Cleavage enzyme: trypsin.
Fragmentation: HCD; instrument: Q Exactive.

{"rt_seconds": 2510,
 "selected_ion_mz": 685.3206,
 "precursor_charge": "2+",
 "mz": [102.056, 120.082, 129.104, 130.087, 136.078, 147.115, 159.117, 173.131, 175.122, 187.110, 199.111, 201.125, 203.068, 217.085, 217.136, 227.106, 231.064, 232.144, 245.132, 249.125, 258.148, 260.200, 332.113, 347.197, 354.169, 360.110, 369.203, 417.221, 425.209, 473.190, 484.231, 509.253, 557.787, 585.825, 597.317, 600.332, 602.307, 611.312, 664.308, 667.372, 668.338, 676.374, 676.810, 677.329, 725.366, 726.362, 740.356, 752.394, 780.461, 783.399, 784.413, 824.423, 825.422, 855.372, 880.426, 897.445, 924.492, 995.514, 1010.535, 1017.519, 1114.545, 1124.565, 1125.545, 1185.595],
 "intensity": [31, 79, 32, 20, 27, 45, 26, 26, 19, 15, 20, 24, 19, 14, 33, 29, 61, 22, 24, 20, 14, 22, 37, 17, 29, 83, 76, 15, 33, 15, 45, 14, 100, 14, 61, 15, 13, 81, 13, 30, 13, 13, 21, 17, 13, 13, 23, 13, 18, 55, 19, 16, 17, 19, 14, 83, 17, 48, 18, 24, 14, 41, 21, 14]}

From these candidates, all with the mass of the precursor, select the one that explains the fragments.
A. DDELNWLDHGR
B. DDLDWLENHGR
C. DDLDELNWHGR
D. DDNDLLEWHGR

A. Matched b and y ions: 11 for A, 5 for B, 4 for C and 4 for D.

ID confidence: almost certain
Ions assigned: 102.06 [imm E]; 175.12 [y1]; 203.07 [a2]; 231.06 [b2]; 232.14 [y2]; 332.11 [a3]; 360.11 [b3]; 369.20 [y3]; 473.19 [b4]; 484.23 [y4]; 597.32 [y5]; 676.81 [p-NH3 2+]; 783.40 [y6]; 880.43 [y7-NH3]; 897.45 [y7]; 1010.54 [y8]